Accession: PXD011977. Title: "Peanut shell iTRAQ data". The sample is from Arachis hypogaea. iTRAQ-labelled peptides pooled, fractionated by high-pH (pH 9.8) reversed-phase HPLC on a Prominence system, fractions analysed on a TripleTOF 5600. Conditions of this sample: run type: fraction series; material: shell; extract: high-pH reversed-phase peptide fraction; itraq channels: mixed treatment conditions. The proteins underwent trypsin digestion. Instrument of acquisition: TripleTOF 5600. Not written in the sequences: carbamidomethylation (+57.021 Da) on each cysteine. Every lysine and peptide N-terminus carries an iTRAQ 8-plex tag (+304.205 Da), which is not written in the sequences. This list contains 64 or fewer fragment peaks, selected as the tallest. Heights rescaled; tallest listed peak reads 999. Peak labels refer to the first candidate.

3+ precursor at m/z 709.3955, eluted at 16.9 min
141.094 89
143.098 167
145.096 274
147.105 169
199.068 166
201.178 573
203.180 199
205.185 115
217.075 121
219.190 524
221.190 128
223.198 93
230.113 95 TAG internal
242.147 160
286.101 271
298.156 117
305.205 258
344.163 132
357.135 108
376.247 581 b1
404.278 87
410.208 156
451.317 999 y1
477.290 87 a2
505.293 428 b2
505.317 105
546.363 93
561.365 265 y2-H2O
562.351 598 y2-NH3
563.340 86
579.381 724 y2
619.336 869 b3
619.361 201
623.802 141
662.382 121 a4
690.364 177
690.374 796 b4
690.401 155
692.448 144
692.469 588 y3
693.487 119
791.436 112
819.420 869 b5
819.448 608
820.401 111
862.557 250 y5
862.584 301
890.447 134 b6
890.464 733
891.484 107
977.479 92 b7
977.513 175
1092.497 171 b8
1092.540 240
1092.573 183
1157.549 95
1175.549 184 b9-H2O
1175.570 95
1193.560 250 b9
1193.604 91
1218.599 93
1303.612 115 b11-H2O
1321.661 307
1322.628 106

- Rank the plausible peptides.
  AENAEASDTAGLLQK
Confidence in the match: 99%
Not ruled out: none found

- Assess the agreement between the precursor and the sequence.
  Theory gives m/z 709.3898; the error is then +8.0 ppm.

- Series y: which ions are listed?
  y1, y2, y3 and y5.

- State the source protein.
  RanBD1 domain-containing protein (Ahy_B05g073779, A0A444YWY8), residues 115 to 129.